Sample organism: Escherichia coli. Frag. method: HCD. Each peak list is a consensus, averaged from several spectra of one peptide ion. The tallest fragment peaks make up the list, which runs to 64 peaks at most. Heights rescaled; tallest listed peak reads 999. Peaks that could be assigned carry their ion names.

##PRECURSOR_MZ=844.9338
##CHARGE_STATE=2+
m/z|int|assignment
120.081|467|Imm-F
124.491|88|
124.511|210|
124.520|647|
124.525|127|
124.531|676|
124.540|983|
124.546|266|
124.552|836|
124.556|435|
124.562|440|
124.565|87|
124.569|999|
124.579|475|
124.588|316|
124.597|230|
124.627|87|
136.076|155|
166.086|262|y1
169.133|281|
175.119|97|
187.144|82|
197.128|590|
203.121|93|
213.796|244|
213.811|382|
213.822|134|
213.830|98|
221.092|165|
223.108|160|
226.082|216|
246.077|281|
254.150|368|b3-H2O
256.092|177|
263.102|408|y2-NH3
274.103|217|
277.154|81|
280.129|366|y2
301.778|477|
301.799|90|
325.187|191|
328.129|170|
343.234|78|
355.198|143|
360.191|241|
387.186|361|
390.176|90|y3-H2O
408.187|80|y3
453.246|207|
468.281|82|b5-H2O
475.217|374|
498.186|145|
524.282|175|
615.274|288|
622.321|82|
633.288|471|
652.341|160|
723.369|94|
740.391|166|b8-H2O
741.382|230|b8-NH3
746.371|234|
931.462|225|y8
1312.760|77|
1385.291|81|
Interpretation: LGTLTGNTPLNQAQNF - fairly confident
Chemical formula: C73H117N21O25 | Calculated monoisotopic mass: 1687.8529 Da | Share of listed intensity explained: 16% | From protein: Miniconductance mechanosensitive channel MscM (mscM, P39285) | Taxon: Escherichia coli | Order taken from the database: L1-T8, P9-A13